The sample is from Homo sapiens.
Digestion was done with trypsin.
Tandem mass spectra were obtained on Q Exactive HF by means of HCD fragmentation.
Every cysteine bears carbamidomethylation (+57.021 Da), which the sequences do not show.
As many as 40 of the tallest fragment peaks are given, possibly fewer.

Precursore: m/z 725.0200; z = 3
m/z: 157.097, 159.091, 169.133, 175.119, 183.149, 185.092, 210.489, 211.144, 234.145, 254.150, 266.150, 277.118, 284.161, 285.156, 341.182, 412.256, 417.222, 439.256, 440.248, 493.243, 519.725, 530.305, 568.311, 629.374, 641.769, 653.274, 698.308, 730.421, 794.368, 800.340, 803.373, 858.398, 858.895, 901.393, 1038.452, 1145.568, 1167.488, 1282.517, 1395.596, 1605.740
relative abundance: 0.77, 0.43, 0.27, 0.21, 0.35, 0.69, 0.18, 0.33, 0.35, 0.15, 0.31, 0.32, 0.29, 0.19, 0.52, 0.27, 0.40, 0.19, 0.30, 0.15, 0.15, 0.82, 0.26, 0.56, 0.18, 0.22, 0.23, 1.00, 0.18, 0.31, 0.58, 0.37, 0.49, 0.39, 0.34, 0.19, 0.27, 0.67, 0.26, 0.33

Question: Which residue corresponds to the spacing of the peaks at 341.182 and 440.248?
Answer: Spacing 99.066 -> valine (V), residue mass 99.068.

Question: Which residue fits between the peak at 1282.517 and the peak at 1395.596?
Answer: The step is 113.079; leucine or isoleucine (L/I) has residue mass 113.084 and matches it.

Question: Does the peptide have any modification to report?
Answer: Yes, as follows: deamidation on N10.

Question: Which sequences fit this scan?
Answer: SPVGVQPILN[Deamidated]EHTFCAGMSK (prob. 99%)

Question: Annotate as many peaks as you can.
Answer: a2 157.097, b2 185.092, y11 1282.517, y14^2 803.373, b4 341.182, y15-NH3^2 858.895, y8 901.393, y15-H2O^2 858.398, y2 234.145, int PI-CO 183.149, y9 1038.452, y14 1605.740, int PI 211.144, b3-H2O 266.150, y7 800.340, b5 440.248, b3 284.161, a5 412.256, y10 1167.488, b6 568.311, y12 1395.596, y12^2 698.308, y6 653.274, int GVQ 285.156, int PILN[Deamidated] 439.256, y11^2 641.769, y14-H2O^2 794.368, int PVG 254.150, y9^2 519.725, y5 493.243